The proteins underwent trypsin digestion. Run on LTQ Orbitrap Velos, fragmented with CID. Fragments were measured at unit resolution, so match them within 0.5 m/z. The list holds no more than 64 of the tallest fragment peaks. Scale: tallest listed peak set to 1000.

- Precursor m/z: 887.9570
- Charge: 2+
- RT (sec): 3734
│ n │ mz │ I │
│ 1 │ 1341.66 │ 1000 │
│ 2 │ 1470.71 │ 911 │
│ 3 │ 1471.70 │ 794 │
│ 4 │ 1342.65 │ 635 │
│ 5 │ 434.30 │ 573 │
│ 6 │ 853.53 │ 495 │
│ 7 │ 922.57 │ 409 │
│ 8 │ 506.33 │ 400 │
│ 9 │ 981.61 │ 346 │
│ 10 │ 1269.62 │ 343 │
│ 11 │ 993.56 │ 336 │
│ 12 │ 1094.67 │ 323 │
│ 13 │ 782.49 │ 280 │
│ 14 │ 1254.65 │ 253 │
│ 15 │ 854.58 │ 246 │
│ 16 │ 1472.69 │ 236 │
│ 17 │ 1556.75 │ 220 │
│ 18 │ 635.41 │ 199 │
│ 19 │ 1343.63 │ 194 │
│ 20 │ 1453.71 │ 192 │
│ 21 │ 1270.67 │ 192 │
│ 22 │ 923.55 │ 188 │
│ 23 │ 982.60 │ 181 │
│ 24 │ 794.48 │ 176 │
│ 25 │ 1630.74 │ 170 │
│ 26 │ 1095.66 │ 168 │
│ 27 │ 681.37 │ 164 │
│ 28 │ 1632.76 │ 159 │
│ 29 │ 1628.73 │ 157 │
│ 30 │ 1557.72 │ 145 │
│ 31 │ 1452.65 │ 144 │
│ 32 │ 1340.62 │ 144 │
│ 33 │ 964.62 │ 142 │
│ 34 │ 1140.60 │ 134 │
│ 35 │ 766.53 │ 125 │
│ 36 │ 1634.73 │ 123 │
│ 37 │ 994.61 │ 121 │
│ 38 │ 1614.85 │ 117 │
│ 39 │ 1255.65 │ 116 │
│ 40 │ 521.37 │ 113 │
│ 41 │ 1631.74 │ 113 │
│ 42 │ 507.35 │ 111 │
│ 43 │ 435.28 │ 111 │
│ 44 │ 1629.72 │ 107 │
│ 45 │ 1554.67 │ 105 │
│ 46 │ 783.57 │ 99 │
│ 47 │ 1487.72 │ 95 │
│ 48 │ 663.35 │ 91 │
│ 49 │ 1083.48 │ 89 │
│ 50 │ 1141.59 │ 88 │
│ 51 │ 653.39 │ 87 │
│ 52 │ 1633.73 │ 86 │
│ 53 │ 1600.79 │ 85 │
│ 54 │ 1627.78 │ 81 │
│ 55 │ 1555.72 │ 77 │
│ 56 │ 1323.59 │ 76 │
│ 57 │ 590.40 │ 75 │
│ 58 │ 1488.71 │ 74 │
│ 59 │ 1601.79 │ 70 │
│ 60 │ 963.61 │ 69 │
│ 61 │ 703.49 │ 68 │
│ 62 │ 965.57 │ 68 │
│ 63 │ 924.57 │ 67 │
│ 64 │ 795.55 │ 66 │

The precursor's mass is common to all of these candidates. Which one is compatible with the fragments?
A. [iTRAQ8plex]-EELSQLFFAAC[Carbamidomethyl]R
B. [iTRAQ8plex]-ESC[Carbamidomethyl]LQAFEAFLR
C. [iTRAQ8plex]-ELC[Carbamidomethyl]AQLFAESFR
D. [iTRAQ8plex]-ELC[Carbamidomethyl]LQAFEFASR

B ([iTRAQ8plex]-ESC[Carbamidomethyl]LQAFEAFLR). Matched fragment ions of the b and y series: 4 for A, 19 for B, 5 for C and 3 for D.

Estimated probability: 99%
Peaks accounted for: 434.30 is b1, 435.28 is y3, 506.33 is y4, 507.35 is y4 13C, 521.37 is b2, 635.41 is y5, 653.39 is a3, 663.35 is b3-H2O, 681.37 is b3, 766.53 is a4, 782.49 is y6, 783.57 is y6 13C, 794.48 is b4, 795.55 is b4 13C, 853.53 is y7, 854.58 is y7 13C, 922.57 is b5, 923.55 is b5 13C, 963.61 is y8-H2O, 981.61 is y8, 982.60 is y8 13C, 993.56 is b6, 994.61 is b6 13C, 1094.67 is y9, 1095.66 is y9 13C, 1140.60 is b7, 1141.59 is b7 13C, 1254.65 is y10, 1255.65 is y10 13C, 1269.62 is b8, 1270.67 is b8 13C, 1340.62 is b9, 1341.66 is y11, 1342.65 is y11 13C, 1470.71 is b10-NH3, 1471.70 is b10-NH3 13C, 1487.72 is b10, 1488.71 is b10 13C, 1600.79 is b11, 1601.79 is b11 13C